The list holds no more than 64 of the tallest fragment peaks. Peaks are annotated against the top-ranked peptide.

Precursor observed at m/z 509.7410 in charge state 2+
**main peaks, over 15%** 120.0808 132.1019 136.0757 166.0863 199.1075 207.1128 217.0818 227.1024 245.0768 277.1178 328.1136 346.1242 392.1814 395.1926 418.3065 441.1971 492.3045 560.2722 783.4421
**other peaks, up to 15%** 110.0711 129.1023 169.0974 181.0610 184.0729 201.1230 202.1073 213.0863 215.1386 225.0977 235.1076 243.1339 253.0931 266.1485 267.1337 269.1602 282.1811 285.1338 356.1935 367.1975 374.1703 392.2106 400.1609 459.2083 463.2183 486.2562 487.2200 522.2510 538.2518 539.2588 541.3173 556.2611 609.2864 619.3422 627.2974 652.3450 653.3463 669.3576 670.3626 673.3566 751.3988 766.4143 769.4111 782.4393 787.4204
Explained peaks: 166.0863 y1 +F, 392.1814 y3 +PE, 463.2183 y4 +A, 560.2722 y5 +P, 673.3566 y6 +L, 245.0768 b2 +DE, 346.1242 b3 +T, 459.2083 b4 +L, 556.2611 b5 +P, 627.2974 b6 +A, 277.1178 y2-H2O, 374.1703 y3-H2O, 328.1136 b3-H2O, 441.1971 b4-H2O, 538.2518 b5-H2O, 609.2864 b6-H2O, 217.0818 a2, 169.0974 internal PA, 199.1075 internal PE-CO, 215.1386 internal TL, 227.1024 internal PE, 266.1485 internal PAP, 282.1811 internal LPA, 395.1926 internal PAPE, 120.0808 F immonium
Call: DETLPAPEF [99%]
Mods: none
Calculated monoisotopic mass: 1017.4655 Da
Matched intensity: 63%
Bond coverage: 6 of 8
Protein: Alpha-1B-glycoprotein (A1BG, P04217)
Protein positions: 303-311
Protein's organism: Homo sapiens

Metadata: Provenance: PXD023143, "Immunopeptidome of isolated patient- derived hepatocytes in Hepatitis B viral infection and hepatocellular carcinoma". Source organism: Homo sapiens. Conditions of this sample: extract: HLA-I bound peptides (immunoprecipitation). Data were acquired on peptides that had not been treated with a protease. The spectra come from Orbitrap Fusion Lumos, and fragmentation was by HCD.